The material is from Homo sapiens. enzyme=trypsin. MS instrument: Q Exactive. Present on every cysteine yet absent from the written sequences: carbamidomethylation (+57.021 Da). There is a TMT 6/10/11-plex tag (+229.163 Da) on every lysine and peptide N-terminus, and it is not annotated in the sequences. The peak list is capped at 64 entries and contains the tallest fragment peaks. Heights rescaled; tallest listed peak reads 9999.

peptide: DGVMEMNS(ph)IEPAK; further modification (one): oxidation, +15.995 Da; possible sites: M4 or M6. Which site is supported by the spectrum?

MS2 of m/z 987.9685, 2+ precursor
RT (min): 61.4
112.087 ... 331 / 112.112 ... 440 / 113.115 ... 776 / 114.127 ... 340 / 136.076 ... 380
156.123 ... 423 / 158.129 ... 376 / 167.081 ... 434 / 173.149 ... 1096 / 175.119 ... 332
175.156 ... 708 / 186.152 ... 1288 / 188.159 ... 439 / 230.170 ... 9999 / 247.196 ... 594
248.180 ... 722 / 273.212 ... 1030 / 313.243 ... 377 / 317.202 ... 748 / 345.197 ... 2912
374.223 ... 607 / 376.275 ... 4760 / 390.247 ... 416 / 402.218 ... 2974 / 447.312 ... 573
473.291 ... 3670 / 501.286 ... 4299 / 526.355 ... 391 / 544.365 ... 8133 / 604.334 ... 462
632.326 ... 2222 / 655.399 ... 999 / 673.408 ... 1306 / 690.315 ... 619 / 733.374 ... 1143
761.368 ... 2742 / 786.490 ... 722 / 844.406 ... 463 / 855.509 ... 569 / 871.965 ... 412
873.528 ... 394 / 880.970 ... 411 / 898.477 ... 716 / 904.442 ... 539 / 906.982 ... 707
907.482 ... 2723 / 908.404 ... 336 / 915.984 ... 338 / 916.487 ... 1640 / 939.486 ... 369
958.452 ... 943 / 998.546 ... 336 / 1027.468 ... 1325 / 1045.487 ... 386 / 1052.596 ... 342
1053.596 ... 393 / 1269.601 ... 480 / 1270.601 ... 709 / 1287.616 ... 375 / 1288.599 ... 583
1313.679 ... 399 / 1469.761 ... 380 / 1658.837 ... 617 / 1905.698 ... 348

The modification is assigned to M6: DGVMEM(ox)NS(ph)IEPAK. Ion(s) b4 at 632.326 and b5 at 761.368: match for M6, no match for M4.

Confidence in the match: high, 99%
Identified fragments:
230.170	cleaved tag
317.202	a1
345.197	b1
374.223	a2
376.275	y1
402.218	b2
447.312	y2
473.291	a3
501.286	b3
526.355	y3-18
544.365	y3
604.334	a4
632.326	b4
655.399	y4-18
673.408	y4
733.374	a5
761.368	b5
786.490	y5
844.406	b6-64
855.509	y6-98
908.404	b6
958.452	b7-64